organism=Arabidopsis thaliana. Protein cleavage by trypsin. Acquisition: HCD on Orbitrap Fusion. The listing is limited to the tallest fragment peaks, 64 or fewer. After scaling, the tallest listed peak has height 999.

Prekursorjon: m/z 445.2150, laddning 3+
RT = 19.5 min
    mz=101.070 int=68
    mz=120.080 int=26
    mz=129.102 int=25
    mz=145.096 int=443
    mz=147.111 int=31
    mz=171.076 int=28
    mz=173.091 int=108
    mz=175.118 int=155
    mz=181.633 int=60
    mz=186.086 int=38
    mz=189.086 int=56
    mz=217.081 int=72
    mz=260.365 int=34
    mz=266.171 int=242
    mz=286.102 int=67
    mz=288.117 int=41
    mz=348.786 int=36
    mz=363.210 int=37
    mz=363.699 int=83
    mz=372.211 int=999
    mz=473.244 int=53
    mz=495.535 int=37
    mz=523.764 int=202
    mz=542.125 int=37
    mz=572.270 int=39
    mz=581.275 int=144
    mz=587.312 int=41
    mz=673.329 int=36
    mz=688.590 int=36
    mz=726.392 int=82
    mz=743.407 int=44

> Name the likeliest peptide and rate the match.
1) TADTSDPDSLRR: 0.99

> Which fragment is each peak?
y1 +R 175.118 | y4++ +SLR 266.171 | y6 +PD 743.407 | y6++ 372.211 | y8++ +SD 473.244 | y9++ +T 523.764 | y10++ +D 581.275 | b2 +TA 173.091 | b3 +D 288.117 | y6-NH3 726.392 | y6-H2O++ 363.210 | y6-NH3++ 363.699 | y10-H2O++ 572.270 | a2 145.096 | TS-H2O internal 171.076 | TS internal 189.086 | DT internal 217.081

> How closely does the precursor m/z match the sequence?
The calculated m/z comes out at 445.2163, for an error of -2.8 ppm.

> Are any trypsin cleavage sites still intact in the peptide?
1 altogether: after R11.

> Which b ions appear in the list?
b2 and b3.